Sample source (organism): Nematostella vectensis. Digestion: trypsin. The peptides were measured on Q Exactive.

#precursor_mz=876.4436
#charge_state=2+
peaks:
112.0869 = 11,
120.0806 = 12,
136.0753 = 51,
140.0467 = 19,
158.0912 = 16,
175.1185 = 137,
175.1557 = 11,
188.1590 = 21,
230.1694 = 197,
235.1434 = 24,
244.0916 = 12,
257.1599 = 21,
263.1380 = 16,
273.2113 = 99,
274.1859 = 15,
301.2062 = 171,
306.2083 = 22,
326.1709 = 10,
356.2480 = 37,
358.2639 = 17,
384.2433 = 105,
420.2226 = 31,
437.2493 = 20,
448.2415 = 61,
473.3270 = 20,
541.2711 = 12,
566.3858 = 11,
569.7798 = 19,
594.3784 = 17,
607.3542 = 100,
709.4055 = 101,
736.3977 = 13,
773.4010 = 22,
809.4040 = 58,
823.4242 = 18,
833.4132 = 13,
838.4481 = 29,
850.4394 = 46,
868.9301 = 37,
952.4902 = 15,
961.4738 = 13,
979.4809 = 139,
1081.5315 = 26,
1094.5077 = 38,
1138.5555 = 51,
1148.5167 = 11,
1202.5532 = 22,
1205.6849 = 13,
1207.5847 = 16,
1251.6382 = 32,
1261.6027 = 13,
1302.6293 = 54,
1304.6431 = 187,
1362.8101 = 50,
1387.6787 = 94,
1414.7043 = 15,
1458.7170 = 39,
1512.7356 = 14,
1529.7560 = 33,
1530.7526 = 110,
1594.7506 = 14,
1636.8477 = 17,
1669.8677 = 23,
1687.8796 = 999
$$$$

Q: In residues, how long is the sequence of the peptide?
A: The peptide is 13 residues long.

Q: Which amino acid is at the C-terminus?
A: Arginine (R).

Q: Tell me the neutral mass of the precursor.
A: Neutral mass: 1750.873 Da; formula: (m/z − 1.00728) × 2.

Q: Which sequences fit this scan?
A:
1) (tmt)-AM(ox)PLDENEGIYVR	0.99

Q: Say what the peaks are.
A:
230.1694 cleaved tag
1304.6431 y(11)
301.2062 b(1)
979.4809 y(8)
175.1185 y(1)
384.2433 b(2)-CH4SO
709.4055 b(5)-CH4SO
607.3542 y(5)
273.2113 a(1)
1387.6787 y(12)-CH4SO
448.2415 b(2)
136.0753 imm Y
1138.5555 b(9)-CH4SO
850.4394 y(7)
1094.5077 y(9)
1251.6382 b(10)-CH4SO
420.2226 y(3)-NH3
838.4481 b(6)-CH4SO
1081.5315 b(8)-CH4SO
1202.5532 b(9)
773.4010 b(5)
257.1599 y(2)-NH3
437.2493 y(3)
594.3784 b(4)-CH4SO
1207.5847 y(10)
158.0912 y(1)-NH3
274.1859 y(2)
952.4902 b(7)-CH4SO
1414.7043 b(11)-CH4SO
736.3977 y(6)
833.4132 y(7)-NH3
961.4738 y(8)-H2O
112.0869 imm R-NH3
326.1709 internal PLD

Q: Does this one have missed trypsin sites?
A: No.

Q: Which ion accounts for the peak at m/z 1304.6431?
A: m/z: 1304.6431 | Ion: y(11) | Description: the last 11 residues (PLDENEGIYVR), charge 1+

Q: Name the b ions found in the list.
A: b1, b2, b5 and b9.

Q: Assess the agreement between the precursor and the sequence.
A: Error -2.1 ppm vs. calculated m/z 876.4454.